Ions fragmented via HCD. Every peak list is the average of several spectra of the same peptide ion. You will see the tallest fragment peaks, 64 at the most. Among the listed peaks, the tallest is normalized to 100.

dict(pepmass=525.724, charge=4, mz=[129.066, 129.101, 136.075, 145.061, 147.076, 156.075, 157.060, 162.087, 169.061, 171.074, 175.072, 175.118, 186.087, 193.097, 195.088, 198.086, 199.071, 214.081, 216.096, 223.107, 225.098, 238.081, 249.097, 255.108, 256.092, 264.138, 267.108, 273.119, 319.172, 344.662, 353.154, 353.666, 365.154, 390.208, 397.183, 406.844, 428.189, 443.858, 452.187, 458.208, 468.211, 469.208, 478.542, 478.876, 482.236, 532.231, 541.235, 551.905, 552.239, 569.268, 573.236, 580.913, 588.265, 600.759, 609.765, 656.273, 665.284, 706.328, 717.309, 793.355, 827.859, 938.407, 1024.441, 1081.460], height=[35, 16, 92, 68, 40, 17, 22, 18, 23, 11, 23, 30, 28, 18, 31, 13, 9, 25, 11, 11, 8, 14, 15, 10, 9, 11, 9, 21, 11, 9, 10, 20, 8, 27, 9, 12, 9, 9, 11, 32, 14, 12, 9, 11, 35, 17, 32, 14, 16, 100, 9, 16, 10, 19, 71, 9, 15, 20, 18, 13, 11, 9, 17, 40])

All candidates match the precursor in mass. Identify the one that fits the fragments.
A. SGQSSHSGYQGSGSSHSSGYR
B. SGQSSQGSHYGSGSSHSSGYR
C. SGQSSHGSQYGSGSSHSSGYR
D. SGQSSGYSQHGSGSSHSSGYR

Which one? D, SGQSSGYSQHGSGSSHSSGYR.

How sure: 0.99
Explained peaks:
Y immonium	136.075
b2	145.061
int. SS-CO	147.076
int. SS-H2O	157.060
int. SS	175.072
y1	175.118
int. GQ	186.087
int. HG	195.088
int. QS-H2O	198.086
int. QS	216.096
int. SH	225.098
b3-H2O	255.108
b3-NH3	256.092
b3	273.119
y6-H2O²⁺	344.662
int. SQH	353.154
y6²⁺	353.666
y7²⁺	397.183
y12³⁺	406.844
y9²⁺	469.208
y14³⁺	478.542
y14³⁺ M+1	478.876
y4	482.236
y11-H2O²⁺	532.231
y11²⁺	541.235
y16³⁺	551.905
y5-NH3	552.239
y5	569.268
b12-H2O²⁺	573.236
y17³⁺	580.913
y12-H2O²⁺	600.759
y12²⁺	609.765
y13-NH3²⁺	665.284
y6	706.328
y14²⁺	717.309
y7	793.355
y10	1024.441
y11	1081.460